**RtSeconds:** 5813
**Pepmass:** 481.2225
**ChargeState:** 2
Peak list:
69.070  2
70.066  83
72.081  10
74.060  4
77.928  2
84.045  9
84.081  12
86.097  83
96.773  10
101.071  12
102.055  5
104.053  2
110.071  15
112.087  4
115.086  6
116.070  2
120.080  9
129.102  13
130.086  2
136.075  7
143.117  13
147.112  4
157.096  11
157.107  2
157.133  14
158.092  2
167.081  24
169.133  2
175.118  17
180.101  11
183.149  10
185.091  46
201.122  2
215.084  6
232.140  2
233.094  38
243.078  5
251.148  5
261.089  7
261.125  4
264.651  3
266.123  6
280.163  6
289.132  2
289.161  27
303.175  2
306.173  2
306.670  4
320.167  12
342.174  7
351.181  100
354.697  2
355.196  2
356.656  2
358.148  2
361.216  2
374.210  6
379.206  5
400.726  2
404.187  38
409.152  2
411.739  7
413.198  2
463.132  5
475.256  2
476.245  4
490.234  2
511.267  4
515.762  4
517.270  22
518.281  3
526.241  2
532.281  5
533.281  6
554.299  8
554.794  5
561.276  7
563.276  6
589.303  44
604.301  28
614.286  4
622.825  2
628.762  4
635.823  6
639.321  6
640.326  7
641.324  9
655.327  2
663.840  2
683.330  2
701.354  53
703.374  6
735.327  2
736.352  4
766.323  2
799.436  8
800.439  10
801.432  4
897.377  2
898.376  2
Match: EMPSLN(+0.98)GGR 99%
Mods: deamidation on N6
Formula: C38H64N12O15S
Mass error: -3.2 ppm
Matched intensity: 59%
Bonds covered: 7 of 8
Stretches of unproven order: E1-M2
Interpreted peaks: 175.118 = y1, 232.140 = y2, 289.161 = y3, 404.187 = y4, 517.270 = y5, 604.301 = y6, 701.354 = y7, 351.181 = y7^2, 261.089 = b2, 157.107 = y1-H2O, 158.092 = y1-NH3, 342.174 = y7-H2O^2, 243.078 = b2-H2O, 102.055 = a1, 233.094 = a2, 157.096 = internal PS-CO, 167.081 = internal PS-H2O, 185.091 = internal PS, 201.122 = internal SL, 413.198 = internal PSLN(+0.98), 70.066 = imm. P, 84.045 = imm. E-H2O, 86.097 = imm. L/I, 104.053 = imm. M, 112.087 = imm. R-NH3

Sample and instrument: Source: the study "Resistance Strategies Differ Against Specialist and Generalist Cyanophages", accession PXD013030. Sample details: organism: Synechococcus; treatment: cyanophage infection. Enzymatic digestion was performed using trypsin. The fragmentation method was HCD, and the measurements were made on Q Exactive.